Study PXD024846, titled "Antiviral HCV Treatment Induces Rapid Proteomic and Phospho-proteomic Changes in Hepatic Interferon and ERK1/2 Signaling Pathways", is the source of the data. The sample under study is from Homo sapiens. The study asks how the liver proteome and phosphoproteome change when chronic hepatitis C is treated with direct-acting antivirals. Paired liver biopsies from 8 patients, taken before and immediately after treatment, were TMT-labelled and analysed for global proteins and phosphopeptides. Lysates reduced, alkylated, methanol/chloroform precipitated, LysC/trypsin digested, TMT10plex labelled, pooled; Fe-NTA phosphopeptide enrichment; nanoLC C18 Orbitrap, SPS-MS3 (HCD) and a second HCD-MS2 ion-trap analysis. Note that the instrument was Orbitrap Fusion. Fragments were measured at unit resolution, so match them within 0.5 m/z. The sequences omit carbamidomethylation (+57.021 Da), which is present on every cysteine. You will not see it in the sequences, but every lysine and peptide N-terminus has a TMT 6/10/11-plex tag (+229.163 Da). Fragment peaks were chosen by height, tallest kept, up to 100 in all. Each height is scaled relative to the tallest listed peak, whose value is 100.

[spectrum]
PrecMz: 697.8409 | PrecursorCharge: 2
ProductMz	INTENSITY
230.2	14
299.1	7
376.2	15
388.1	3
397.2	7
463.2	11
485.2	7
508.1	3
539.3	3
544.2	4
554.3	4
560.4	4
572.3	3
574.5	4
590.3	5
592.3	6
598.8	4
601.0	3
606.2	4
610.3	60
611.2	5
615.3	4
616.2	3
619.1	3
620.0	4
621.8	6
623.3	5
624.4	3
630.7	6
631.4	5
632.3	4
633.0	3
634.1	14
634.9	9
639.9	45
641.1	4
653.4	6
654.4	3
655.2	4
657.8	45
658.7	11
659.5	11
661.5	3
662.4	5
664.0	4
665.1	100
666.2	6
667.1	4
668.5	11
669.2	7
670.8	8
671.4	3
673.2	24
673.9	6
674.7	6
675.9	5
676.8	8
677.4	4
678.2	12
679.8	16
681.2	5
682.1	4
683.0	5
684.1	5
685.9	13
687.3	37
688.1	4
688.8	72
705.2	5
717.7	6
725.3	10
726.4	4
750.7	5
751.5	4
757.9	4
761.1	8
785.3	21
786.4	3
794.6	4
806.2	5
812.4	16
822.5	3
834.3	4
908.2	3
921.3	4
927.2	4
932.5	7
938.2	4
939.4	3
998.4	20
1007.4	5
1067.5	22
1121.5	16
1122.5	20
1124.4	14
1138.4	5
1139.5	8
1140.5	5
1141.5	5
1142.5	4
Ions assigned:
y1	376.2
y2	463.2
y3	610.3
y4	725.3
y5	812.4
y6	998.4
b1	397.2
b4	785.3
y3-H2O	592.3
b2-H3PO4	485.2
b3-H3PO4	572.3
b4-H3PO4	687.3
b5-H3PO4	834.3
b6-H3PO4	921.3
precursor-H2O^2	688.8
y3 13C	611.2
b4-H3PO4 13C	688.1
y4 13C	726.4
b4 13C	786.4
Likeliest peptide: S[+79.9663]WSDFSK (99%)
Modified residues: phosphorylation on S1
Formula: C55[13C]8H94N11[15N]2O20P
Calculated monoisotopic mass: 1393.6685 Da
Mass error: -0.9 ppm
Matched intensity: 31%
Protein: Xylulose kinase (XYLB, O75191)
Taxon: Homo sapiens
Observed mass: 1393.667 Da